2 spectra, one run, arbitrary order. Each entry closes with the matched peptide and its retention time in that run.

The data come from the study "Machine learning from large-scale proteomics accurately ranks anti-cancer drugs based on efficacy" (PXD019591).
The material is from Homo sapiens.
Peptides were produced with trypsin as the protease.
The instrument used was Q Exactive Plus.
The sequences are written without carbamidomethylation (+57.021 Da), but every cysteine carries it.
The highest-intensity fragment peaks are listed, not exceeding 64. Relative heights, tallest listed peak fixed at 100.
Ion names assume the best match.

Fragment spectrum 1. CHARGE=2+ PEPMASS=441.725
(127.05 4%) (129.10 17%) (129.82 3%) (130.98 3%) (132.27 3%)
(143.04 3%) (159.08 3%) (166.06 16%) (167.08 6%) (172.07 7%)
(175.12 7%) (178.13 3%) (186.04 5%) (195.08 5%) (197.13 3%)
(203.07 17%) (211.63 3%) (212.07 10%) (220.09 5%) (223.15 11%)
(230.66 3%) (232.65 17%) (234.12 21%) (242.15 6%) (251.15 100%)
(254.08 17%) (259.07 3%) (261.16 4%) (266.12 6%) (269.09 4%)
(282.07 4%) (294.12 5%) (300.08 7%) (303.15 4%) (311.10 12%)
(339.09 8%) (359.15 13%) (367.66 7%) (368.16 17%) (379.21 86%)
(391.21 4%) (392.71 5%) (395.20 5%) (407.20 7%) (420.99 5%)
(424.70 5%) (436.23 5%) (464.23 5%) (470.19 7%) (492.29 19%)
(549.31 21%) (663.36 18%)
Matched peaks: 220.09 y2 +NS | 251.15 b2 +LH | 379.21 b3 +Q | 492.29 b4 +L | 549.31 b5 +G | 663.36 b6 +N | 203.07 y2-NH3 | 223.15 a2 | 172.07 int(GN) | 242.15 int(QL) | 266.12 int(HQ)
Assignment: LHQLGNNS (probable)
Retention time: 23.6 min

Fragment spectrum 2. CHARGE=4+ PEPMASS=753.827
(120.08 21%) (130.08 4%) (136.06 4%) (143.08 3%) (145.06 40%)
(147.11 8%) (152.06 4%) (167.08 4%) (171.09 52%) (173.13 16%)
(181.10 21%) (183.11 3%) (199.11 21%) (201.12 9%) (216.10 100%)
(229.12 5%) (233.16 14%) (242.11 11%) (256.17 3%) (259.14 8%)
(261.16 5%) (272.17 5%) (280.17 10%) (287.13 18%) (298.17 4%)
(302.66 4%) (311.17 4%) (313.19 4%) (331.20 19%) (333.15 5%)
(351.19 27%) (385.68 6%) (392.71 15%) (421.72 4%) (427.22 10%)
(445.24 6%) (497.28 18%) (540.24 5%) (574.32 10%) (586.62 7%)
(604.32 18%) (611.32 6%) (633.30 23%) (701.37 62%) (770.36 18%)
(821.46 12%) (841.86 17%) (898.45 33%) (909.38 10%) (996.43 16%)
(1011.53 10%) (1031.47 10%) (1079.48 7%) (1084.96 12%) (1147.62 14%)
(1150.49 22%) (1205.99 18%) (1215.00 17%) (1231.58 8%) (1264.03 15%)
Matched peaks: 147.11 y1 +K | 331.20 y3 +PS | 445.24 y4 +N | 633.30 y6 +GM | 770.36 y7 +H | 385.68 y7^2 | 1031.47 y9 +NF | 1231.58 y11 +SL | 841.86 y14^2 +HY[Phospho]A | 1084.96 y18^2 | 1150.49 y19^2 +M | 1215.00 y20^2 +E | 909.38 y23^3 +PTV | 145.06 b2 +SG | 216.10 b3 +A | 287.13 b4 +A | 130.08 y1-NH3 | 313.19 y3-H2O | 1205.99 y20-H2O^2 | 259.14 a4 | 143.08 int(AA) | 173.13 int(TV-CO) | 181.10 int(PT-H2O) | 183.11 int(TV-H2O) | 199.11 int(PT) | 201.12 int(TV) | 229.12 int(VE) | 280.17 int(PTV-H2O) | 298.17 int(PTV) | 427.22 int(PTVE) | 120.08 imm. F
Assignment: SGAAPTVEMDEELHY[Phospho]ASLNFHGMNPSK (probable)
Retention time: 56.9 min